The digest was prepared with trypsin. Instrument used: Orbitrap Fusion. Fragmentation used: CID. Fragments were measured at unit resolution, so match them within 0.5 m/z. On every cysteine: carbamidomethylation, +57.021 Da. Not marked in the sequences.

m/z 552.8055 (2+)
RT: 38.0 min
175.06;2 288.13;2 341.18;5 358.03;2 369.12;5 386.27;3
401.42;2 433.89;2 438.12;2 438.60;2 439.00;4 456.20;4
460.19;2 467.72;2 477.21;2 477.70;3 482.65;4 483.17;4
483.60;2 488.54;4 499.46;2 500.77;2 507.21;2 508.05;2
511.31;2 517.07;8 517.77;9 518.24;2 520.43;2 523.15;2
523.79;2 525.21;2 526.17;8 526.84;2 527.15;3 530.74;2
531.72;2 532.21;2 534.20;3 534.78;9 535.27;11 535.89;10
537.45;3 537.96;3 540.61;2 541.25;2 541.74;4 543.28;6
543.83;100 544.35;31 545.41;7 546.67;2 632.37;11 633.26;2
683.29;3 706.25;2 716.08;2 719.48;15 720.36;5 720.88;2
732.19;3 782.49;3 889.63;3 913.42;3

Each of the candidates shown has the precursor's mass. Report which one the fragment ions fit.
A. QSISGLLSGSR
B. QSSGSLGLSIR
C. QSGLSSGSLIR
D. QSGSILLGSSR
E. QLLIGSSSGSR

C. b and y ions matched to peaks: 4 for A, 6 for B, 9 for C, 4 for D and 3 for E.

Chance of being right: 0.99
Assignments:
- precursor-H2O^2+, 543.83
- y7, 719.48
- y6, 632.37
- b6-NH3, 543.28
- y7 iso1, 720.36
- b5-NH3, 456.20
- b4, 386.27
- y9, 889.63
- b10-NH3, 913.42
- y3, 401.42
- y2, 288.13
- y6 iso1, 633.26